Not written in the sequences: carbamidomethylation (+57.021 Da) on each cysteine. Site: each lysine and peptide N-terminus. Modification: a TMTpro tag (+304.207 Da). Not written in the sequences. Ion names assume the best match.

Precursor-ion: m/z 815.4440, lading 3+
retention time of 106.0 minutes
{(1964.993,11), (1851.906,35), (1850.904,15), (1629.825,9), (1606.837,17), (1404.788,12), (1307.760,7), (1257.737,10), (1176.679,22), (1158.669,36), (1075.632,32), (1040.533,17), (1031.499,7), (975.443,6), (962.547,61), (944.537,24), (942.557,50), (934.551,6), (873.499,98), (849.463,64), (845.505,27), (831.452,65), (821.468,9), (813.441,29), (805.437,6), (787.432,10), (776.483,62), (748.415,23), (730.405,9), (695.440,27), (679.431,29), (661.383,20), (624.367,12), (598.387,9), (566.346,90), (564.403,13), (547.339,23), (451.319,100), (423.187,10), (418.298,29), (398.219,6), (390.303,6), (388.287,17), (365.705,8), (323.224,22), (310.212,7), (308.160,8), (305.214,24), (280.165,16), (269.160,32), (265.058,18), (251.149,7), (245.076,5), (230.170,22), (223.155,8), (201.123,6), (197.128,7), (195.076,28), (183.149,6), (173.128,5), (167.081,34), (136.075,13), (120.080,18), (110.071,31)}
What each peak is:
451.32 → y1 +K
566.35 → y2 +D
679.43 → y3 +L
776.48 → y4 +P
1040.53 → y6 +PS(+79.97)
418.30 → b1 +L
547.34 → b2 +E
661.38 → b3 +N
748.42 → b4 +S
849.46 → b5 +T
962.55 → b6 +L
1075.63 → b7 +L
1176.68 → b8 +T
1404.79 → b10 +VE
845.51 → y5-H3PO4
942.56 → y6-H3PO4
730.41 → b4-H2O
831.45 → b5-H2O
944.54 → b6-H2O
1158.67 → b8-H2O
1257.74 → b9-H2O
390.30 → a1
821.47 → a5
934.55 → a6
173.13 → int. TV-CO
201.12 → int. TV
265.06 → int. PS(+79.97)
305.21 → intact tag
ID: LENSTLLTVEPS(+79.97)PLDK
Confidence: 0.99
Alternative assignments: none
Modifications: phosphorylation on S12
Elemental formula: C93[13C]14H181N20[15N]4O37P
Explained intensity: 59%
Cleavages seen: 13 of 15
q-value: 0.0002
Taxon: Mus musculus
Observed mass: 2443.310 Da

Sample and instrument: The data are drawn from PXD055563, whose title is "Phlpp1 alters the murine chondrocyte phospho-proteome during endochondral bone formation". The sample was prepared from Mus musculus. The digest was prepared with trypsin. These spectra were measured on Orbitrap Fusion Lumos.